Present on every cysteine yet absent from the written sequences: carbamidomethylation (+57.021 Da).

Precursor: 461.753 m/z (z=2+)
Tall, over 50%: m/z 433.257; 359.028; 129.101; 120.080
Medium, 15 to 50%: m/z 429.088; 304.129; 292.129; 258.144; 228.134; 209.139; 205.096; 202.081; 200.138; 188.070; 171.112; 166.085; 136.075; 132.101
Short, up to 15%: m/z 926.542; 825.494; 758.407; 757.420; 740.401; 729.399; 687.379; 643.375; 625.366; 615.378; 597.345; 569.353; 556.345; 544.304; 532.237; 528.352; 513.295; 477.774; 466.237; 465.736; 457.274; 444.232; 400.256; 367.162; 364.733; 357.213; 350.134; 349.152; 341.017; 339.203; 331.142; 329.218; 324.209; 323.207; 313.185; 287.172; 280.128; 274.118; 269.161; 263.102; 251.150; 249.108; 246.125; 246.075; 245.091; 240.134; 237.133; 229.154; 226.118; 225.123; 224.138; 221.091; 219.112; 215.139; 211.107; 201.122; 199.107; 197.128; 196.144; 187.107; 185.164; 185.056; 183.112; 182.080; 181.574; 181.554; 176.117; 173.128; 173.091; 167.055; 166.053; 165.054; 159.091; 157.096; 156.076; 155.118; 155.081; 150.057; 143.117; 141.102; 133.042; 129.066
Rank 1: AKSIGVSNF 0.99
Modifications: none | Formula: C41H67N11O13 | Share of listed intensity explained: 28% | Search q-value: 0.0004 | Observed mass: 921.491 Da
Ion assignments: immonium F 120.08; y1 166.09; b2-NH3 183.11; b2 200.14; int SIG-H2O 240.13; int SIG 258.14; y2-NH3 263.10; b3-H2O 269.16; y2 280.13; b3 287.17; b7-H2O²⁺ 313.19; int KSI 329.22; y3-H2O 349.15; y3-NH3 350.13; int SIGV 357.21; y3 367.16; b4 400.26; b5 457.27; y4 466.24; a6 528.35; b6 556.35; a7 615.38; b7-H2O 625.37; b7 643.38; b8-NH3 740.40; b8 757.42

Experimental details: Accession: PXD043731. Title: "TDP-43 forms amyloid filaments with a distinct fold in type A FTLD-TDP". This one is from Homo sapiens. The protease here was chymotrypsin. The peptide ions were fragmented by HCD; the mass spectrometer was Orbitrap Eclipse.